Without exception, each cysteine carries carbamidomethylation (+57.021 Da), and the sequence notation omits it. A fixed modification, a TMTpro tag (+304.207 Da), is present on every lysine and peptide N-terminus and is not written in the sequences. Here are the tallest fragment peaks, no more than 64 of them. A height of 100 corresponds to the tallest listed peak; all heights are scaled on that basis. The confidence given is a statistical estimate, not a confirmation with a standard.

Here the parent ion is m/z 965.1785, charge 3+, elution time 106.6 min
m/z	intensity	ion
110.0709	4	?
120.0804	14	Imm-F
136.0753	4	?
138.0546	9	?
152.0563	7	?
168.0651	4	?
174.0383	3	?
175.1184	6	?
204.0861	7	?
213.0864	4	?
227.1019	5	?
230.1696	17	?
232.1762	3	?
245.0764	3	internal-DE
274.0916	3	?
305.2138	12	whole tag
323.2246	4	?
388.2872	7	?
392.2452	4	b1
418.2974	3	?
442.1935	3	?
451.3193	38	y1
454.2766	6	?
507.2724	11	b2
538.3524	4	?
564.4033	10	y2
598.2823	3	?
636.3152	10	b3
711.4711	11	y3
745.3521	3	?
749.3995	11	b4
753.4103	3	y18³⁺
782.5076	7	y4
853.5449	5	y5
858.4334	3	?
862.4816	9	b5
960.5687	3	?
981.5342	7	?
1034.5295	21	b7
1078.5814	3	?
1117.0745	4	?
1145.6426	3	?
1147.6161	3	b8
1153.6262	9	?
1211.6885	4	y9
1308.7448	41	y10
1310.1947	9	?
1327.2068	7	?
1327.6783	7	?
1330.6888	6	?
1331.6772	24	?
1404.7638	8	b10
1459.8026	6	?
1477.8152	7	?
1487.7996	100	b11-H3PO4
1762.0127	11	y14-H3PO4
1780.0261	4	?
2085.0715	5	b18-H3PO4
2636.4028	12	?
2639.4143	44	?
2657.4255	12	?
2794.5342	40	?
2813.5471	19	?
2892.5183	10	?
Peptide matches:
- SDELLGDLTRT[Phospho]PPSSSAAFLK [moderate, 80%]
- SDELLGDLTRTPPSSS[Phospho]AAFLK [very weak, 5%]
- SDELLGDLTRTPPSS[Phospho]SAAFLK [very weak, 5%]
- SDELLGDLTRTPPS[Phospho]SSAAFLK [very weak, 5%]
Too few site-determining ions to place the modification firmly.
Measured neutral mass: 2892.514 Da

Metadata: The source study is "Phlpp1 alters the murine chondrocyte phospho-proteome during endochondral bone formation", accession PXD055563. The specimen is from Mus musculus. The sample: material: chondrocytes; extract: phosphopeptide enriched (Fe-NTA); fraction: 02. Proteolysis: trypsin. Mass spectrometer: Orbitrap Fusion Lumos.